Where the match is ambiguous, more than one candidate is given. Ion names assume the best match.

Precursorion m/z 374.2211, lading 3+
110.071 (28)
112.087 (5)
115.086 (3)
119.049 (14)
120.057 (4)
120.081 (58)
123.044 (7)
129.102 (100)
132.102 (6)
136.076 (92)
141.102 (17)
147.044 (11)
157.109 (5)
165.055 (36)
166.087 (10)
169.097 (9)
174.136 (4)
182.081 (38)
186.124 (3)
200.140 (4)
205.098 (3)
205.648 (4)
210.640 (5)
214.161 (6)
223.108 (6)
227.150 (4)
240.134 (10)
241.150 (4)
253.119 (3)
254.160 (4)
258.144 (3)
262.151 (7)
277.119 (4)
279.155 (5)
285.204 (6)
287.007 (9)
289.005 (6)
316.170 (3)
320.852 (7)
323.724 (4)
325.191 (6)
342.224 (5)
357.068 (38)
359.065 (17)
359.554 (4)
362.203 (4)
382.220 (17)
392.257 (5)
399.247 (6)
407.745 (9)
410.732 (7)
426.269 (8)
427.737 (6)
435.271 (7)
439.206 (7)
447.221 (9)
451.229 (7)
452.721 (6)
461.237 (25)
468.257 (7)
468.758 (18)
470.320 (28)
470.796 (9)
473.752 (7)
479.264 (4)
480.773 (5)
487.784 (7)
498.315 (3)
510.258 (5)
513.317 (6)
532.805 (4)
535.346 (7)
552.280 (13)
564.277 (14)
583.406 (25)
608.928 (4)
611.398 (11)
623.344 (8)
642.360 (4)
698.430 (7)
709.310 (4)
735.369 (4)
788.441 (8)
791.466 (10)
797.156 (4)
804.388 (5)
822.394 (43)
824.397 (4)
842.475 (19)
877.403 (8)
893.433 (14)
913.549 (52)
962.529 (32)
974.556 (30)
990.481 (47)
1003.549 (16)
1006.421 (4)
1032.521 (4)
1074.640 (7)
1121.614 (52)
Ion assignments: y1 +Y at 182.081, y2 +A at 253.119, y4 +KE at 510.258, y5 +L at 623.344, b2 +RK at 285.204, b3 +N at 399.247, b4 +V at 498.315, b5 +L at 611.398, b3-NH3 at 382.220, b4-NH3^2 at 241.150, a4 at 470.320, a5 at 583.406, immonium R-NH3 at 112.087, immonium Y at 136.076
Match: RKNVLKEAY
Confidence: 0.90
Modified residues: none | Calculated monoisotopic mass: 1119.6400 Da | Precursor mass error: +1.3 ppm | Bonds covered: 6 of 8 | Protein: DGAT1/2-independent enzyme synthesizing storage lipids (TMEM68, Q96MH6) | Position in protein: 76-84 | Species: Homo sapiens | Measured neutral mass: 1119.641 Da

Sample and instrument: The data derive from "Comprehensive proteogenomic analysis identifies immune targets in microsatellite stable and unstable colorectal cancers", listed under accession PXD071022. Species sampled: Homo sapiens. Sample conditions: material: primary tumor tissue (colon); clinical group: colorectal adenocarcinoma; extract: HLA class I peptides (W6/32 immunoprecipitation). No protease digestion was performed before the peptides were measured. Spectrometer: Orbitrap Ascend.